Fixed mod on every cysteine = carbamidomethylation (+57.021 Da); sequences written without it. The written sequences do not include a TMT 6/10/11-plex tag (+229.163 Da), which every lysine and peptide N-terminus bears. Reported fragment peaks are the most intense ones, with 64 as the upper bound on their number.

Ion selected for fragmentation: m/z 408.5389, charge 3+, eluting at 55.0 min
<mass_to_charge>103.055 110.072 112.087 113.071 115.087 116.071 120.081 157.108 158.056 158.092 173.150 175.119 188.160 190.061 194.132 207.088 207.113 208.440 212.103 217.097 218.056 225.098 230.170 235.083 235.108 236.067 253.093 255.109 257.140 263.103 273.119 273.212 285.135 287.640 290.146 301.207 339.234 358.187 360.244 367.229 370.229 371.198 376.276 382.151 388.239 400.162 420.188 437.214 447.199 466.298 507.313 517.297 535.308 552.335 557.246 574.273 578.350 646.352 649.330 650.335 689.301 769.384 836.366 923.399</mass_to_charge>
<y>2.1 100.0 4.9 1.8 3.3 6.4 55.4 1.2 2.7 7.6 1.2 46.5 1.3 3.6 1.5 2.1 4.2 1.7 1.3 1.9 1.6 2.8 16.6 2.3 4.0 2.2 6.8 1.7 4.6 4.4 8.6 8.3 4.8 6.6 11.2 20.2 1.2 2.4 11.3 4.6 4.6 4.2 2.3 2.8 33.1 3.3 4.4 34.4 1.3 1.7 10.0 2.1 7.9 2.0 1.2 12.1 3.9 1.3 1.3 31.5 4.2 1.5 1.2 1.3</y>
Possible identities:
1. ASFN[+0.9840]HFDR (0.99)
PTMs: deamidation on N4
Molecular formula: C52[13C]4H79N14[15N]O16
Matched intensity: 88%
Bonds covered: 7 of 7
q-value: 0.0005
Neutral mass: 1222.595 Da
Peak assignments: H immonium = 110.072, R-NH3 immonium = 112.087, F immonium = 120.081, y1-H2O = 157.108, y1-NH3 = 158.092, y1 = 175.119, internal SF-CO = 207.113, internal SF-H2O = 217.097, internal N[+0.9840]H-CO = 225.098, cleaved tag = 230.170, internal SF = 235.108, internal N[+0.9840]H = 253.093, internal HF-CO = 257.140, internal FN[+0.9840] = 263.103, y2-NH3 = 273.119, a1 = 273.212, internal HF = 285.135, y4++ = 287.640, y2 = 290.146, b1 = 301.207, a2 = 360.244, b2-H2O = 370.229, b2 = 388.239, internal FN[+0.9840]H = 400.162, y3-NH3 = 420.188, y3 = 437.214, a3 = 507.313, b3-H2O = 517.297, b3 = 535.308, y4-NH3 = 557.246, y4 = 574.273, b4 = 650.335, y5 = 689.301, b5-H2O = 769.384, y6 = 836.366, y7 = 923.399

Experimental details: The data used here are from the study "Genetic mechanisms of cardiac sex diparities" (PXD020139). Source species: Mus musculus. Conditions of this sample: material: heart; mixed conditions: sexes and strains or genotypes in one TMT set; fraction: 3. Digestion of the proteins employed trypsin. The instrument in this experiment was Q Exactive HF; ions were fragmented by HCD.